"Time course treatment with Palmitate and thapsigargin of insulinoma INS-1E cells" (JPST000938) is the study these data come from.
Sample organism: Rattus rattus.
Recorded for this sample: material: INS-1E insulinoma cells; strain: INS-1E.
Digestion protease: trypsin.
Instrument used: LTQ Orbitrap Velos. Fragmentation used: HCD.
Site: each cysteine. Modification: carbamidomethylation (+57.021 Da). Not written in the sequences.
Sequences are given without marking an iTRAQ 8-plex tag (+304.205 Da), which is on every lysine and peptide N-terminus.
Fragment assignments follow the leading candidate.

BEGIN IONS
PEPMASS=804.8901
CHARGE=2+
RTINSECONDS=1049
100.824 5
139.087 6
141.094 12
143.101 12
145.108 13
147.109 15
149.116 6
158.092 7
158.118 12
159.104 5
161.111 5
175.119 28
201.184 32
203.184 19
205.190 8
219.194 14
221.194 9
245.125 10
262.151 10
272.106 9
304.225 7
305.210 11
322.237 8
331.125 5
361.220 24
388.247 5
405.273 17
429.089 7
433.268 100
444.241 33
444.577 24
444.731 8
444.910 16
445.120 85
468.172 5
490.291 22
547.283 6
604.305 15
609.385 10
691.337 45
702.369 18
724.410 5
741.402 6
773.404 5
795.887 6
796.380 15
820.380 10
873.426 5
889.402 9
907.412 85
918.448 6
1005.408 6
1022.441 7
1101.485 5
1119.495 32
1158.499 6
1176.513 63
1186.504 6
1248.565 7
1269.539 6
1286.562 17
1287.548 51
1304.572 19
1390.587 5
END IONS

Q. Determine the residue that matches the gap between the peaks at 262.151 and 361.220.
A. The step is 99.069; valine (V) has residue mass 99.068 and matches it.

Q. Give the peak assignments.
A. 175.12: y1 | 262.15: y2 | 361.22: y3 | 547.28: y5 | 604.31: y6 | 691.34: y7 | 820.38: y8 | 907.41: y9 | 1022.44: y10 | 1176.51: y12 | 433.27: b1 | 490.29: b2 | 702.37: b4 | 918.45: b6 | 1248.57: b10 | 158.09: y1-NH3 | 245.13: y2-NH3 | 889.40: y9-H2O | 1005.41: y10-NH3 | 1158.50: y12-H2O | 405.27: a1 | 795.89: p-H2O^2+ | 796.38: p-NH3^2+ | 331.13: internal ESGG | 305.21: intact tag

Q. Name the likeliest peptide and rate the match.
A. QGPDSESGGEVSR, 99%

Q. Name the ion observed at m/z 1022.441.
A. The ion y10 accounts for m/z 1022.441: the last 10 residues (DSESGGEVSR), charge 1+.

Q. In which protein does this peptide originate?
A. RING-type E3 ubiquitin transferase (Trim24, A6IEQ8, Rattus norvegicus), residues 33 to 45.